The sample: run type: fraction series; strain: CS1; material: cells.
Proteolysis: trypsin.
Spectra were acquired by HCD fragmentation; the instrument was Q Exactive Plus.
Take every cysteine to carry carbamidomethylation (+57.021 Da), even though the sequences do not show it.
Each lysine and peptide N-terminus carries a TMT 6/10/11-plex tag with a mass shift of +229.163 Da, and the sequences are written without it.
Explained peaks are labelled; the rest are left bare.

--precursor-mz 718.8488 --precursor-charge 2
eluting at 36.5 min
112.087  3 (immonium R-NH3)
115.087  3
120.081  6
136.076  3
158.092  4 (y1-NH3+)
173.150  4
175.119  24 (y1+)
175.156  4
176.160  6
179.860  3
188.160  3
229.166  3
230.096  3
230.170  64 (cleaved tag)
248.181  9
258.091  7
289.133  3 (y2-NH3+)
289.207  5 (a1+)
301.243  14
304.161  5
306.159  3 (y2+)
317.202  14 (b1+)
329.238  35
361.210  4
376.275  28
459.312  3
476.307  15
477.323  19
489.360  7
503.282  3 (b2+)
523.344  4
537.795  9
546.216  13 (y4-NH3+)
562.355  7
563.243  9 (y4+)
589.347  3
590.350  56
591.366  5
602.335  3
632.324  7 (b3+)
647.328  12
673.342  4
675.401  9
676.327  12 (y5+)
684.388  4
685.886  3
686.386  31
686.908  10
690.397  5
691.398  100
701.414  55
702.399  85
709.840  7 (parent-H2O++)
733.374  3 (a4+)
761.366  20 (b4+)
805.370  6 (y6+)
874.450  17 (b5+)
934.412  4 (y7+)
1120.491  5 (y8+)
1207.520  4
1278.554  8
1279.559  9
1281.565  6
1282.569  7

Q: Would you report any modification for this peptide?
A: None to report.

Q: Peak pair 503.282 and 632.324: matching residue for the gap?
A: Gap of 129.042 observed, consistent with residue mass 129.043 for glutamate (E).

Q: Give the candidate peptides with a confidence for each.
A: SWEELPCMR
Confidence: 99%

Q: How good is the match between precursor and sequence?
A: Theory gives m/z 718.8468; the error is then +2.7 ppm.